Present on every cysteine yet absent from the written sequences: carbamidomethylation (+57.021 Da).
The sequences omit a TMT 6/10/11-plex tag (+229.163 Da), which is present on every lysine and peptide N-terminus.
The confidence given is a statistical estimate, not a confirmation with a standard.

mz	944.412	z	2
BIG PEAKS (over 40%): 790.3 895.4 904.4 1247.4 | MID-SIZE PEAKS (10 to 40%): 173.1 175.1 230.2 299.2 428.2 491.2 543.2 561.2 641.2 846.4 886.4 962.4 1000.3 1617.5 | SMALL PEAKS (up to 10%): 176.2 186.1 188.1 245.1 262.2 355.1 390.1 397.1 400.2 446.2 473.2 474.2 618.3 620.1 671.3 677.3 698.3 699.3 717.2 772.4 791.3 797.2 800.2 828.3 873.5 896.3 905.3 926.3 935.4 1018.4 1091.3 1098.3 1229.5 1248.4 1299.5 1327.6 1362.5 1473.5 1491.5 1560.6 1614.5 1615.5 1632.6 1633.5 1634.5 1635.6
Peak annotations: 175.1 = y1 | 262.2 = y2 | 390.1 = y3 | 491.2 = y4 | 620.1 = y5 | 677.3 = y6 | 790.3 = y7 | 962.4 = y9 | 1091.3 = y10 | 1247.4 = y12 | 1362.5 = y13 | 1491.5 = y14 | 397.1 = b1 | 641.2 = b3 | 698.3 = b4 | 797.2 = b5 | 926.3 = b6 | 1098.3 = b8 | 245.1 = y2-NH3 | 473.2 = y4-H2O | 474.2 = y4-NH3 | 772.4 = y7-H2O | 1229.5 = y12-H2O | 1473.5 = y14-H2O | 428.2 = b2-H3PO4 | 543.2 = b3-H3PO4 | 699.3 = b5-H3PO4 | 828.3 = b6-H3PO4 | 1000.3 = b8-H3PO4 | 1299.5 = b11-H3PO4 | 1615.5 = b14-H3PO4 | 895.4 = prec-H3PO4²⁺ | 935.4 = prec-H2O²⁺ | 791.3 = y7 13C | 1248.4 = y12 13C
Possible identities: {"S(ph)EDGVEGDLGETQSR": "99%"}
Matched intensity: 59% | Backbone bonds with an ion: 13 of 14 | Source protein: Neuroblast differentiation-associated protein AHNAK (AHNAK, Q09666) | Protein positions: 135-149 | Residues the ladder does not order: G7-D8

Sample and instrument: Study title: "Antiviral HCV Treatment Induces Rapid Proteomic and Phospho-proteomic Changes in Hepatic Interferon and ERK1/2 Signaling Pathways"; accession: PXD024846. Derived from Homo sapiens. The sample: material: liver biopsy; clinical group: chronic hepatitis C virus infection; treatment: before and after direct-acting antiviral therapy mixed in TMT plex. These spectra were measured on Orbitrap Fusion. Fragment masses are of low resolution, good to about 0.5 m/z.